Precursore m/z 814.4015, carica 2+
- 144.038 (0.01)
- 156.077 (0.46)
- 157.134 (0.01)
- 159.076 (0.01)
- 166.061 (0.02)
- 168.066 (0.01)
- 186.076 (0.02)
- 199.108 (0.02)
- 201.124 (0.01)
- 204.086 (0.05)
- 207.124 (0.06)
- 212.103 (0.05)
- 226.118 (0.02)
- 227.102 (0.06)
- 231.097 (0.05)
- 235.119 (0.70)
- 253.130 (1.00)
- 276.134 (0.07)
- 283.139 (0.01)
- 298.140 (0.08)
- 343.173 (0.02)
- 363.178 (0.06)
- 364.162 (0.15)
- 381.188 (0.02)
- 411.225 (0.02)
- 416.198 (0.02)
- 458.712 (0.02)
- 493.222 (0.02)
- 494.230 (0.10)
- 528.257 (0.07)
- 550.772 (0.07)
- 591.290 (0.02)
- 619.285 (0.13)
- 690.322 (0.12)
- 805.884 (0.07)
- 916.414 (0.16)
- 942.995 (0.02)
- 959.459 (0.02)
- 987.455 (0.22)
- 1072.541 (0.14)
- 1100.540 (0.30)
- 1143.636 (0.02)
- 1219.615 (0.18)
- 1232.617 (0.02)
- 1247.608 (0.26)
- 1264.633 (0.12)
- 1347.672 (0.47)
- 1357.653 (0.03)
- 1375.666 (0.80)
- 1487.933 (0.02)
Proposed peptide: GERFEAPEALFQPH [confident]
PTMs: none; Error: +5.8 ppm; Bonds covered: 9 of 13; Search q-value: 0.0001; Precursor neutral mass: 1626.788 Da; Residues the ladder does not order: G1-R3, F4-E5, P7-E8
Fragment annotation: 156.077 is y1; 253.130 is y2; 381.188 is y3; 528.257 is y4; 343.173 is b3; 619.285 is b5; 690.322 is b6; 916.414 is b8; 458.712 is b8^2; 987.455 is b9; 494.230 is b9^2; 1100.540 is b10; 550.772 is b10^2; 1247.608 is b11; 1375.666 is b12; 235.119 is y2-H2O; 363.178 is y3-H2O; 364.162 is y3-NH3; 1357.653 is b12-H2O; 159.076 is a2; 591.290 is a5; 959.459 is a9; 1072.541 is a10; 1219.615 is a11; 1347.672 is a12; 805.884 is p-NH3^2; 199.108 is internal PE-CO; 226.118 is internal QP; 227.102 is internal PE; 276.134 is internal FQ; 298.140 is internal EAP; 411.225 is internal PEAL

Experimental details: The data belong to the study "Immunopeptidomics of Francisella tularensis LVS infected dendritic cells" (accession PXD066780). No enzymatic digestion preceded the measurement of these peptides. Data were collected on Q Exactive.